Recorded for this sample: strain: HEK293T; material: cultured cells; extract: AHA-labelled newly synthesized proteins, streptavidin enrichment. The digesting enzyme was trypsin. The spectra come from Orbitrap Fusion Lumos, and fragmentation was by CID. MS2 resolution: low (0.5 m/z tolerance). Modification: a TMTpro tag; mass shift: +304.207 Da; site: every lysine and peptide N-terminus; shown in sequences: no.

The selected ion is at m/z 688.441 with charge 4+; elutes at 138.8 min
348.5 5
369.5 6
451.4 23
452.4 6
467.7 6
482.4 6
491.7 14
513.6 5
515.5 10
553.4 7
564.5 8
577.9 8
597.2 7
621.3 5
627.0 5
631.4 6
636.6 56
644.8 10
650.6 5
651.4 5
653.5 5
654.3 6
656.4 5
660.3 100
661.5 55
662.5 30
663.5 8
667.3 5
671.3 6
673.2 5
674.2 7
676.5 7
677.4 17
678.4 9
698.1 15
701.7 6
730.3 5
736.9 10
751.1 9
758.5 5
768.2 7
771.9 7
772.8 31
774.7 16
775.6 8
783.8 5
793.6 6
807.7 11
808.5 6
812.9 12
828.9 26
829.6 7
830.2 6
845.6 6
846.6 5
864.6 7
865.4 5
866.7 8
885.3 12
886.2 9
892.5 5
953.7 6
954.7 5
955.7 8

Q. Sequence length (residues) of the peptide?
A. It has 17 residues.

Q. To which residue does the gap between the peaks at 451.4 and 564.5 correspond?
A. The residue mass of leucine or isoleucine (L/I) is 113.1, which matches the gap of 113.1.

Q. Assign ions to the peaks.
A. 451.4 is y1 +K, 564.5 is y2 +L, 774.7 is y4 +LP, 845.6 is y5 +A, 644.8 is b6(2+), 736.9 is b8(2+) +LA, 828.9 is b10(2+) +AL, 885.3 is b11(2+) +L, 953.7 is b12(2+) +H, 452.4 is y1 iso1, 775.6 is y4 iso1

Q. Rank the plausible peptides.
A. KPEPQVLAALLHALPLK
Chance of being right: 99%

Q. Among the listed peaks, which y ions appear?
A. y1, y2, y4 and y5.

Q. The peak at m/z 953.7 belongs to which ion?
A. The peak at m/z 953.7 is assigned to b12(2+), which represents the first 12 residues (KPEPQVLAALLH), charge 2+.

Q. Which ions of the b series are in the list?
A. b6, b8, b10, b11 and b12.

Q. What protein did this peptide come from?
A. Importin-4 (IPO4, Q8TEX9), residues 976 to 992.